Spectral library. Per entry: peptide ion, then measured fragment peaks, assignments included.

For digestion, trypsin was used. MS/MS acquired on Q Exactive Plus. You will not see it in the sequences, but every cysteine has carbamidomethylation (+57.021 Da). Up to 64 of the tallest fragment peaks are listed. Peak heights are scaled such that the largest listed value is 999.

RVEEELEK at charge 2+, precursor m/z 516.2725
72.082: 13 immonium V
84.081: 55 immonium K-NH3
86.097: 62 immonium L/I
101.071: 19
102.055: 39 immonium E
110.072: 42
129.102: 80 y1-H2O
130.086: 49 y1-NH3
147.113: 121 y1
156.077: 15
169.133: 13
173.128: 10
175.119: 36
178.053: 14
197.128: 12
205.915: 12
210.026: 22
240.134: 15
257.122: 24
258.145: 33 y2-H2O
260.197: 17
271.137: 18
275.207: 14
276.155: 25 y2
285.135: 14
288.203: 12
300.129: 16
385.222: 11 b3
389.239: 14 y3
402.246: 30
501.017: 13
514.259: 15 b4
576.310: 12
643.304: 85 b5
728.390: 17 a6
756.395: 74 b6
835.386: 24
857.444: 24
885.430: 121 b7
918.449: 28
932.440: 57
1013.512: 63
1031.527: 999
Match probability: 0.85

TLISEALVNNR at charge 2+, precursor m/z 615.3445
86.097: 820 immonium L/I
101.071: 60
102.055: 75 immonium E
110.072: 84
117.066: 40
120.081: 125
122.081: 74
124.039: 60
129.102: 129
136.076: 127
147.076: 49
147.113: 64
157.062: 48
157.133: 40
159.091: 49
171.113: 45
173.128: 70 int(IS-CO)
175.072: 45
175.120: 43 y1
178.054: 46
185.165: 89 int(LV-CO)
186.088: 54
187.144: 681 a2
190.660: 40
197.129: 50 b2-H2O
199.180: 93 int(LI-CO)
201.124: 97 int(IS)
204.134: 46
210.024: 181
213.159: 50 int(LV)
214.081: 42
215.139: 746 b2
221.126: 40
221.711: 64
227.175: 62 int(LI)
253.056: 61
256.166: 64
288.119: 59 int(SEA)
289.161: 43 y2
302.114: 96
328.224: 51 b3
388.036: 40
388.226: 49
403.204: 150 y3
416.260: 41
502.271: 247 y4
540.248: 39
560.279: 46
583.738: 45
591.315: 48
596.363: 46
618.655: 43
642.381: 154
686.397: 288 y6
690.381: 58
691.387: 65
789.356: 51
815.436: 286 y7
853.467: 52
854.441: 68
884.455: 60 y8-H2O
902.466: 999 y8
954.526: 46
1015.548: 530 y9
Match probability: 0.99

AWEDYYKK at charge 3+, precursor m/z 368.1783
84.045: 91 immonium E-H2O
84.081: 244 immonium K-NH3
85.011: 141
86.097: 999
88.040: 138 immonium D
92.017: 181
99.056: 159
102.055: 56 immonium E
110.072: 97
115.021: 62
120.081: 115
122.081: 46
123.989: 314
129.102: 385 y1-H2O
130.065: 89
130.086: 94 y1-NH3
132.081: 192
136.076: 405 immonium Y
147.113: 168 y1
157.097: 55
158.060: 120
159.092: 232 immonium W
160.043: 197
167.055: 44
170.060: 112
175.119: 85
176.020: 218
183.113: 36
187.087: 143
192.015: 117
199.071: 37
201.124: 45
207.992: 67
216.102: 35
230.129: 149 a2
235.108: 84
239.149: 156
258.124: 59 b2
268.166: 405
275.208: 97 y2
283.024: 129
292.165: 83
301.171: 66 y4++
319.172: 79
327.079: 78
335.685: 36
339.239: 40
432.259: 100
437.730: 82
438.270: 69 y3
485.231: 74
516.248: 36 y7++
549.338: 65
569.316: 208
601.332: 73 y4
646.391: 139
716.357: 114 y5
727.385: 140
728.369: 54
827.392: 359 y6-H2O
845.401: 109 y6
857.402: 68
989.479: 116
1014.458: 204 y7-NH3
Match probability: 0.99

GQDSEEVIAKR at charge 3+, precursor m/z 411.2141
86.097: 192 immonium L/I
88.040: 42 immonium D
91.055: 31
101.071: 36 immonium Q
102.055: 134 immonium E
104.071: 37
110.072: 67
112.087: 39 immonium R-NH3
120.081: 71
126.091: 38
129.066: 97
129.102: 155
130.086: 53
133.985: 37
136.076: 553
141.066: 57
143.118: 28
147.113: 72
152.035: 49
158.092: 55 a2
169.061: 199 b2-NH3
175.071: 63
175.119: 215 y1
183.113: 48
185.055: 38
186.087: 187 b2
189.087: 46
199.071: 47
201.123: 28
203.066: 43
217.082: 58
227.066: 28
229.130: 41
235.120: 28
235.144: 559
244.171: 34 y4++
246.156: 102
251.150: 57
259.093: 40
263.138: 76
303.213: 61 y2
314.097: 72
327.078: 28
338.182: 30
358.226: 30 y6++
368.689: 30
369.126: 49
374.250: 229 y3
461.151: 51 int(DSEE)
487.334: 318 y4
503.254: 36
514.770: 31 y9-H2O++
560.279: 999
573.321: 38
576.272: 28
586.404: 251 y5
659.346: 132
715.448: 191 y6
826.476: 86 y7-H2O
844.490: 67 y7
931.517: 183 y8
1046.546: 271 y9
1157.583: 186 y10-NH3
1197.572: 73
Match probability: 0.99

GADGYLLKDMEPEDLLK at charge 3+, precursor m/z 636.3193
133.086: 302
136.076: 95 immonium Y
147.113: 130 y1
175.119: 61
177.112: 119
183.149: 35
185.091: 67
199.180: 66
201.123: 44
211.071: 38
213.087: 196
227.175: 61
231.097: 42
244.092: 37 b3
246.181: 61
260.197: 58 y2
282.180: 48
306.214: 45
314.133: 50
336.118: 40
342.128: 310
347.229: 167
360.139: 59
381.250: 65
446.297: 201
455.213: 58
461.195: 43
489.195: 77
532.225: 53
545.366: 395
588.268: 108 b11-H2O++
609.302: 71 y10++
611.422: 255
625.284: 45
627.296: 82
643.295: 108
644.432: 356
645.306: 109
658.370: 44
661.296: 95
687.336: 60
714.401: 388 y6
738.365: 91
756.377: 149
758.394: 39
774.388: 113
786.399: 59
790.938: 100
791.506: 266
887.484: 49
920.544: 163
933.465: 35 b9
974.480: 51 y8
1035.563: 178
1089.505: 92 y9
1115.490: 40
1132.624: 999
1134.612: 43
1217.608: 68 y10
1663.856: 67 y14
1778.879: 128 y15
1871.153: 105
1888.169: 174
1906.213: 144
Match probability: 0.99